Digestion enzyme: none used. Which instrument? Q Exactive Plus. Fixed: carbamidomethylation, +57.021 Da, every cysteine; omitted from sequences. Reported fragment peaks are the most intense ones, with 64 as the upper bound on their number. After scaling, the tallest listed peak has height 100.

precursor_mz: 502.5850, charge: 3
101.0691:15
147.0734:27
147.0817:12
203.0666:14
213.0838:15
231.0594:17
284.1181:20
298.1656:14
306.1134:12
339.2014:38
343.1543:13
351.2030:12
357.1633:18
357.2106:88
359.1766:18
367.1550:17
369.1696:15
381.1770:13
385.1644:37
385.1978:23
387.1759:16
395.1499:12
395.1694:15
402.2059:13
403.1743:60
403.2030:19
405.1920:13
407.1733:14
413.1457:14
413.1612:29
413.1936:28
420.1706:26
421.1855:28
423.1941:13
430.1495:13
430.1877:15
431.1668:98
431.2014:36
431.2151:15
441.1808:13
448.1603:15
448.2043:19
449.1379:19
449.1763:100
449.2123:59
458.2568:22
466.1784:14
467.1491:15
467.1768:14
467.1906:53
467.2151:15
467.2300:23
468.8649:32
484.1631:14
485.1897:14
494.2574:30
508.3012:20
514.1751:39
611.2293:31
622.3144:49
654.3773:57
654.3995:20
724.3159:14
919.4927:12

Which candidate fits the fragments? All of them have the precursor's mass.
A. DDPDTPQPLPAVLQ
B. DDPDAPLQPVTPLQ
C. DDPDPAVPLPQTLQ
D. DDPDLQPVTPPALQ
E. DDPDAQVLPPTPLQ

DDPDAPLQPVTPLQ, listed as B.

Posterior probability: 0.99
Annotation:
101.0691	imm(Q)
147.0734	y1
203.0666	a2
231.0594	b2
339.2014	y3-H2O
357.2106	y3
458.2568	y4
514.1751	b5
611.2293	b6
654.3773	y6
724.3159	b7